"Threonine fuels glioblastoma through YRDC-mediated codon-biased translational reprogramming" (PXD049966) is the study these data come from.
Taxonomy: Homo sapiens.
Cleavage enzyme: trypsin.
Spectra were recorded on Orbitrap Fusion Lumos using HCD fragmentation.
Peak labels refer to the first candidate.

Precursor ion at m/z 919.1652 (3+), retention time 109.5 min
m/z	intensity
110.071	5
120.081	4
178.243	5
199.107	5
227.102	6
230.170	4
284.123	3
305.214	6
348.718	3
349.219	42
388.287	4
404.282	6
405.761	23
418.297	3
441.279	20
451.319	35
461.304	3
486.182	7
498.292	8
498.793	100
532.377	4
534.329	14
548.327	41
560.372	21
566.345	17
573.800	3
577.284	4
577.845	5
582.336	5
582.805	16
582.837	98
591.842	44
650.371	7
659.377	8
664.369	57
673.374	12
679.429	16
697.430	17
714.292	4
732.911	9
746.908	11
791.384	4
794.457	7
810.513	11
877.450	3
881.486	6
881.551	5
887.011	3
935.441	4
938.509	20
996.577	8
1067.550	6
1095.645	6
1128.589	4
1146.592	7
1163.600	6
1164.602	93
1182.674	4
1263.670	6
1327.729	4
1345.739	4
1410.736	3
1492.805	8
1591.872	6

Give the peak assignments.
498.793 -> b7++ | 582.837 -> b9-H2O++ | 1164.602 -> y8 | 664.369 -> b10-H2O++ | 591.842 -> b9++ | 349.219 -> b4++ | 548.327 -> b8++ | 451.319 -> y1 | 405.761 -> b5++ | 560.372 -> b3 | 938.509 -> y6 | 441.279 -> b6++ | 697.430 -> b4 | 566.345 -> y2 | 679.429 -> y3 | 582.805 -> y8++ | 673.374 -> b10++ | 746.908 -> b11++ | 810.513 -> b5 | 996.577 -> b7 | 1492.805 -> b11 | 794.457 -> y4 | 1146.592 -> y8-H2O | 486.182 -> int(PEGSD) | 1095.645 -> b8 | 305.214 -> whole tag | 227.102 -> int(PE) | 881.486 -> y5 | 1067.550 -> y7 | 404.282 -> b1 | 1591.872 -> b12 | 1263.670 -> y9 | 110.071 -> imm H | 881.551 -> b6 | 199.107 -> int(PE-CO) | 1327.729 -> b10-H2O | 532.377 -> a3 | 1345.739 -> b10 | 120.081 -> imm F | 1182.674 -> b9 | 284.123 -> int(PEG) | 461.304 -> b2 | 573.800 -> y8-H2O++ | 1410.736 -> y10

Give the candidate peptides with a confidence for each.
1. [+304.2071]-VGVHIADVSYFVPEGSDLDK[+304.2071]: very strong, 99%

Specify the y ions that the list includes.
y1, y2, y3, y4, y5, y6, y7, y8, y9 and y10.

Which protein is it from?
DIS3-like exonuclease 2 (DIS3L2, Q8IYB7), residues 406 to 425.

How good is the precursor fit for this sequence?
The calculated m/z is 919.1648, so the error is +0.4 ppm.

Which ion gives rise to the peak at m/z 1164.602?
The m/z 1164.602 peak is y8, meaning the last 8 residues (PEGSDLDK), charge 1+.